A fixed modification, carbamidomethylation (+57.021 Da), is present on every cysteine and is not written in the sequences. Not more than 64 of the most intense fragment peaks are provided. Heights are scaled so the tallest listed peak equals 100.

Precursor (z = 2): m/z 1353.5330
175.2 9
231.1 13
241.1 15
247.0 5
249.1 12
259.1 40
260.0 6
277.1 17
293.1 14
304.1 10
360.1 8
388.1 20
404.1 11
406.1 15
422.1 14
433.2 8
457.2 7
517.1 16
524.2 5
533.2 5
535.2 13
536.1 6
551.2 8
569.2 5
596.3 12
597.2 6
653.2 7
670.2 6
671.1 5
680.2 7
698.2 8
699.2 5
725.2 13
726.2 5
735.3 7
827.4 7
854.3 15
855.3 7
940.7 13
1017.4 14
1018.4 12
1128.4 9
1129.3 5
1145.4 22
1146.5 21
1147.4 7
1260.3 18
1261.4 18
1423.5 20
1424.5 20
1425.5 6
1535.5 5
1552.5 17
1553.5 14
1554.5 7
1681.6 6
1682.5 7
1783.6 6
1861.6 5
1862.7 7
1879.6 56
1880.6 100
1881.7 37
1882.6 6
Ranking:
1) EFEEYEPTEEYDQYEEYEER	99%
Modified residues: none; Precursor error: +2.3 ppm; Share of listed intensity explained: 60%; Protein match: Titin (TTN, Q8WZ42); Location: 10682-10701; Taxon: Homo sapiens; Neutral mass: 2705.051 Da; Order taken from the database: E1-F2, P7-T8
Assignments: y(1) 175.2, a(2) 249.1, b(2)-H2O 259.1, b(2) 277.1, y(2) 304.1, b(3)-H2O 388.1, b(3) 406.1, y(3) 433.2, b(4)-H2O 517.1, b(4) 535.2, b(4)+i 536.1, y(4) 596.3, y(4)+i 597.2, a(5) 670.2, b(5)-H2O 680.2, b(5) 698.2, b(5)+i 699.2, y(5) 725.2, y(5)+i 726.2, b(6) 827.4, y(6) 854.3, y(6)+i 855.3, y(14)^2 940.7, y(7) 1017.4, y(8)-NH3 1128.4, y(8)-NH3+i 1129.3, y(8) 1145.4, y(9) 1260.3, y(9)+i 1261.4, y(10) 1423.5, y(10)+i 1424.5, y(11)-NH3 1535.5, y(11) 1552.5, y(11)+i 1553.5, y(12) 1681.6, y(12)+i 1682.5, y(14)-H2O 1861.6, y(14)-NH3 1862.7, y(14) 1879.6

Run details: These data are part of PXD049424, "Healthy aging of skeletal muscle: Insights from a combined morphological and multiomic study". Sample: Homo sapiens. Label-free proteomic profiling of healthy human skeletal muscle biopsies from two groups, to describe molecular differences in muscle under physiological conditions. The proteomes of the two groups were compared as part of a combined morphological, transcriptomic and proteomic study. Experimental condition: material: skeletal muscle biopsy; clinical group: healthy (no neuromuscular disorder); extract: whole tissue protein lysate, tryptic digest. Proteolytic enzyme: trypsin. Fragmentation: HCD; instrument: Orbitrap Fusion Lumos. Fragment masses are of low resolution, good to about 0.5 m/z.